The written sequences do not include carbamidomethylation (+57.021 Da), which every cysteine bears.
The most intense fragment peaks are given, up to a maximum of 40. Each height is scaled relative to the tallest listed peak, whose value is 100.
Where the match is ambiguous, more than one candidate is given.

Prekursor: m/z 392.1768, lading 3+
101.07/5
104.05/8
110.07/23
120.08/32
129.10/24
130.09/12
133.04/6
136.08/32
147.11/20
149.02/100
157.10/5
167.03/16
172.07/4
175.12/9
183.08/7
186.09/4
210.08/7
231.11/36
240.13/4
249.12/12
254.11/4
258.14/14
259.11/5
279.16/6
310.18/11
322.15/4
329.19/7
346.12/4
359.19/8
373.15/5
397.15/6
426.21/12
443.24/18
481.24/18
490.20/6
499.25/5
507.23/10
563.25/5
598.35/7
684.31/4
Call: KTEM(+15.99)GMGNYK
P(correct): 0.75
Runners-up: KTEMGM(+15.99)GNYK [0.10]
Localization is not certain.
Protein match: Crystallin, beta B1,-like 2 (crybb1l2, A7E2K5); Position in protein: 24-33; Protein's organism: Danio rerio
Identified fragments (top candidate): 147.11 -> y(1); 310.18 -> y(2); 481.24 -> y(4); 359.19 -> b(3); 563.25 -> b(5); 129.10 -> y(1)-H2O; 130.09 -> y(1)-NH3; 499.25 -> b(5)-CH4SO; 104.05 -> immonium M; 136.08 -> immonium Y

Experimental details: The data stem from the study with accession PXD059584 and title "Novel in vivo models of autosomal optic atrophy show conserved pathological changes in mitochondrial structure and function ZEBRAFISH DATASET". The sample is from Danio rerio. Recorded for this sample: material: larval heads. Enzyme used for proteolysis: trypsin. Data were collected on Q Exactive. Fragment peaks have been charge-reduced to 1+ wherever their charge could be determined.